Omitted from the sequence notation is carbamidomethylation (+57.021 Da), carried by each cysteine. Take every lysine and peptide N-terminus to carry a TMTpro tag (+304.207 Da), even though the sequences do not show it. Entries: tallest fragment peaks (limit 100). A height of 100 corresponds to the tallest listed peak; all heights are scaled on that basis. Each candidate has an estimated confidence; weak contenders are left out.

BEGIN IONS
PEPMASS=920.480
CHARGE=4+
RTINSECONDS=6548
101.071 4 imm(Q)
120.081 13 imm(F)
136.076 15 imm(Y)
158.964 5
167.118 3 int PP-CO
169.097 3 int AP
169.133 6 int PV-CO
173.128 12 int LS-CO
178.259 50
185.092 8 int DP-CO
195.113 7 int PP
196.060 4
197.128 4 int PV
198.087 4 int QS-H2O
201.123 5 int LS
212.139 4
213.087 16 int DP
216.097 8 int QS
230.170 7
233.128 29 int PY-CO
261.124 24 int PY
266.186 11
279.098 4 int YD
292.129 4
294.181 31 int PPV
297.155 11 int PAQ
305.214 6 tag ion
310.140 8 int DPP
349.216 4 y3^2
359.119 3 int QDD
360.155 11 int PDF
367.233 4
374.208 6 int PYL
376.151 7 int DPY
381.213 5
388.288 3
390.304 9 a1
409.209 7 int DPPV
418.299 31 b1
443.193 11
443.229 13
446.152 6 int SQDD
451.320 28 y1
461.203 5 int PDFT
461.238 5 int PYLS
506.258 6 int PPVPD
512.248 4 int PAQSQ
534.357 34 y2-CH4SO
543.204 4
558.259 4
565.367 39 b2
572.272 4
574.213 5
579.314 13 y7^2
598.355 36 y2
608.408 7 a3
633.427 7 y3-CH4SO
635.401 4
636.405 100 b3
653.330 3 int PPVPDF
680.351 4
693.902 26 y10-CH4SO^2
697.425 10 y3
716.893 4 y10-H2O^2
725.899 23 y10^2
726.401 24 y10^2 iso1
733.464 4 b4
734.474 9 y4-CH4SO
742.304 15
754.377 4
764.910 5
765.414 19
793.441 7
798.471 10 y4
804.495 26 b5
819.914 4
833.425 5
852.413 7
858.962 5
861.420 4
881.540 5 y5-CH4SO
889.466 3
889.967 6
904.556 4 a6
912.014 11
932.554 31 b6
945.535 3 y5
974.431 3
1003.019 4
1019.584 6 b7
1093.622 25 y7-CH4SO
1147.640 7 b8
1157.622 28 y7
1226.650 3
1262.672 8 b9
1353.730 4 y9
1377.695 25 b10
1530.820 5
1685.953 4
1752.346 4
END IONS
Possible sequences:
  LFAPAQSQDDPYLSIYDPPVPDFTVM[+15.9949]K (prob. 99%)
Modified residues: oxidation on M26 | Calculated mass: 3677.8824 Da | Intensity explained: 77% | Bond coverage: 18 of 26

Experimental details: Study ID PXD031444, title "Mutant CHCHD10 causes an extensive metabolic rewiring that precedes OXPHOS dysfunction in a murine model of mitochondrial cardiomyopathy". The origin of the sample is Mus musculus. Conditions of this sample: material: heart. The peptides result from digestion with trypsin. Fragmentation by HCD; spectra measured on Orbitrap Fusion Lumos.